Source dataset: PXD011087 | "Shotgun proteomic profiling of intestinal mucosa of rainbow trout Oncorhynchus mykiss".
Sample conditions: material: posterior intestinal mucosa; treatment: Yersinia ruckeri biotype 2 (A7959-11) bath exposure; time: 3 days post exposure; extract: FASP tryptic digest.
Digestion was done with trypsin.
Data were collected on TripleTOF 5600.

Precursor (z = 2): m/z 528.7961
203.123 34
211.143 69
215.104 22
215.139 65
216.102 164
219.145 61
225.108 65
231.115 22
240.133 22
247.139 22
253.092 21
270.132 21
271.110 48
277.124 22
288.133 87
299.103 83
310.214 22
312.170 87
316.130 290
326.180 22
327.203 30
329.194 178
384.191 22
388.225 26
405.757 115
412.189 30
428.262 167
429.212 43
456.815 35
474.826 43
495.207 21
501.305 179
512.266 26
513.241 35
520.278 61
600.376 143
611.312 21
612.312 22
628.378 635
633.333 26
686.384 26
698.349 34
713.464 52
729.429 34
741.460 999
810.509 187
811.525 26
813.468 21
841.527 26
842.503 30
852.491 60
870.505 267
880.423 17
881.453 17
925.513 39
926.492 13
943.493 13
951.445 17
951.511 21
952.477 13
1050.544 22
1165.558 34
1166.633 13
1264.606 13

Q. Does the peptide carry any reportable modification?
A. Nope.

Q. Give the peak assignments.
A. 215.139 (IT internal) | 288.133 (a2+) | 312.170 (y3-NH3+) | 316.130 (b2+) | 329.194 (y3+) | 428.262 (y4+) | 429.212 (b3+) | 520.278 (prec-NH3++) | 628.378 (y6+) | 741.460 (y7+) | 852.491 (y8-H2O+) | 870.505 (y8+)

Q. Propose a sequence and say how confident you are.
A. WEITVVPGR (confident)

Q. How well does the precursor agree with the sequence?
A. The calculated value is m/z 528.7955, and the resulting error is +1.2 ppm.

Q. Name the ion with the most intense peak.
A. m/z 741.460 is assigned as y7+, that is, the last 7 residues (ITVVPGR), charge 1+.

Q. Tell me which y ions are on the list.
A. y3, y4, y6, y7 and y8.